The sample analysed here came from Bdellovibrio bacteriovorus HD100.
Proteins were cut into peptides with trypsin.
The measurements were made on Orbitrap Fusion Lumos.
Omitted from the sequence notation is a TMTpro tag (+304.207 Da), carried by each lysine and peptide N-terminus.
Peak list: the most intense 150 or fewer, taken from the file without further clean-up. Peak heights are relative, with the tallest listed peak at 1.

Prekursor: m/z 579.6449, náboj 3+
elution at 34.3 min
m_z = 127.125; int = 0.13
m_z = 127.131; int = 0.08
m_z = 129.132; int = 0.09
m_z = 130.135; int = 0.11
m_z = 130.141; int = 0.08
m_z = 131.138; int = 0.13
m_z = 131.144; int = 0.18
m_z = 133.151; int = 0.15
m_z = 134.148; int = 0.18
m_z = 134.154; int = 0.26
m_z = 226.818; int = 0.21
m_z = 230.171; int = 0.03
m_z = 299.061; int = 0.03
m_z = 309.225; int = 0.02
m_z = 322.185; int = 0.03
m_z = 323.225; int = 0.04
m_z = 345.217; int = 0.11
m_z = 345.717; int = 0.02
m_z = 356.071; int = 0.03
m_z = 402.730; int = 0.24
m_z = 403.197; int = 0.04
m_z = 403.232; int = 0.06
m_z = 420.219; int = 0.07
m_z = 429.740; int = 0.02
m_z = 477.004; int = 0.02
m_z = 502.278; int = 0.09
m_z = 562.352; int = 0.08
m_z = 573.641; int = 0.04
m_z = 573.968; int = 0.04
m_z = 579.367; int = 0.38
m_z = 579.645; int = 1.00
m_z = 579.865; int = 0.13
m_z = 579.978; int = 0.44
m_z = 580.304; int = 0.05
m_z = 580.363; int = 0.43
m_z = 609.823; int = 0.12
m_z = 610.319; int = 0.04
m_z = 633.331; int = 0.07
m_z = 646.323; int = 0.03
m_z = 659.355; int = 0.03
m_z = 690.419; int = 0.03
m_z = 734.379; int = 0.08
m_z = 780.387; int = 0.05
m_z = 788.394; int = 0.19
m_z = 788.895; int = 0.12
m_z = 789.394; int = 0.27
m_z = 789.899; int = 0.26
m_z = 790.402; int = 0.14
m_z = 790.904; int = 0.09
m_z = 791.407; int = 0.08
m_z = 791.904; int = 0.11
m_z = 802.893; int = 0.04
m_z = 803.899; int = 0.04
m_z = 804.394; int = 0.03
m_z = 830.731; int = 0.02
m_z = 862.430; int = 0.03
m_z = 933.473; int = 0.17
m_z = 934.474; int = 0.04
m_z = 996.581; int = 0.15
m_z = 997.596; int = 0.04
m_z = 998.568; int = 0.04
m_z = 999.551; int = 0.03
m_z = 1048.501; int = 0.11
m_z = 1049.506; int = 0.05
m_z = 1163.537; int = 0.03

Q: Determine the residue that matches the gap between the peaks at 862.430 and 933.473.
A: Observed difference: 71.043. Matching residue: alanine (A). Residue mass: 71.037.

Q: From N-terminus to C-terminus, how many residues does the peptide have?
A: 13 residues.

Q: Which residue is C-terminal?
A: Arginine, written R.

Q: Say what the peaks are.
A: 127.125 = tag reporter, 127.131 = tag reporter, 129.132 = tag reporter, 130.135 = tag reporter, 130.141 = tag reporter, 131.138 = tag reporter, 131.144 = tag reporter, 133.151 = tag reporter, 134.148 = tag reporter, 134.154 = tag reporter, 345.217 = b3 2+, 345.717 = b3 2+ 13C, 402.730 = b4 2+, 403.197 = y4-NH3, 403.232 = b4 2+ 13C, 420.219 = y4, 429.740 = b5-NH3 2+, 502.278 = b6 2+, 573.641 = parent-H2O 3+, 573.968 = parent-NH3 3+, 579.645 = parent 3+, 579.978 = parent 3+ 13C, 609.823 = b8 2+, 610.319 = b8 2+ 13C, 633.331 = y6, 659.355 = b9 2+, 734.379 = y7, 862.430 = y8, 933.473 = y9, 934.474 = y9 13C, 1048.501 = y10, 1049.506 = y10 13C, 1163.537 = y11

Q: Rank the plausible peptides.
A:
1. RLDDAQTNVSGTR	0.99

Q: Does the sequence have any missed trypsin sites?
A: Number missed: 1, directly after R1.